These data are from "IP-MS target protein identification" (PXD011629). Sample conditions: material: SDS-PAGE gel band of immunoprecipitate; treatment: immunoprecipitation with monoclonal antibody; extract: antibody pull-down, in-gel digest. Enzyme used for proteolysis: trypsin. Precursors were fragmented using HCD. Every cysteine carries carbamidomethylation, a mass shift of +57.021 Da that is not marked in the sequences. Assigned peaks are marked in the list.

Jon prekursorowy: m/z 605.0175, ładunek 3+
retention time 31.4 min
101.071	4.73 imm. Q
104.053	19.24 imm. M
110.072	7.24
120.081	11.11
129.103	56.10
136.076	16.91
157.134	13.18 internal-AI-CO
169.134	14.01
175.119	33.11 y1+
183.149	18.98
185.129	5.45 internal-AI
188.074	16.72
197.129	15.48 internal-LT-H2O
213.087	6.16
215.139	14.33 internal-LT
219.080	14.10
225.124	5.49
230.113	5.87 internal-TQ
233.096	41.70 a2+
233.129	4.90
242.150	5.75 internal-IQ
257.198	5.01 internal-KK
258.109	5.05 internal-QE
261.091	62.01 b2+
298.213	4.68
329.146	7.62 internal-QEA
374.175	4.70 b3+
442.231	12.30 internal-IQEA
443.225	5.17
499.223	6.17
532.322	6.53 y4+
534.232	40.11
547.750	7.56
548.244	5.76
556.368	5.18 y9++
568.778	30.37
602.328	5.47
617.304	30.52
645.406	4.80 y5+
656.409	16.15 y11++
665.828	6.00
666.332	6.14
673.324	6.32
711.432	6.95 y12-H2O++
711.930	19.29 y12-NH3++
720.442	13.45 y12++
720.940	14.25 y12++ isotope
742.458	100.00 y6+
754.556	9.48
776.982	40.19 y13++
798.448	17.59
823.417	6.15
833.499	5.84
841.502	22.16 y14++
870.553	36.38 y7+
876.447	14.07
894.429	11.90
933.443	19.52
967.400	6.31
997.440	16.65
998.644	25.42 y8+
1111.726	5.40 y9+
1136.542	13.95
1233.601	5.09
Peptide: MEIQEAIKKPLTQKR
Posterior probability: 0.50
Lower-ranked matches: MEIQEAIKKPITQKR - 0.50
Neutral mass: 1812.031 Da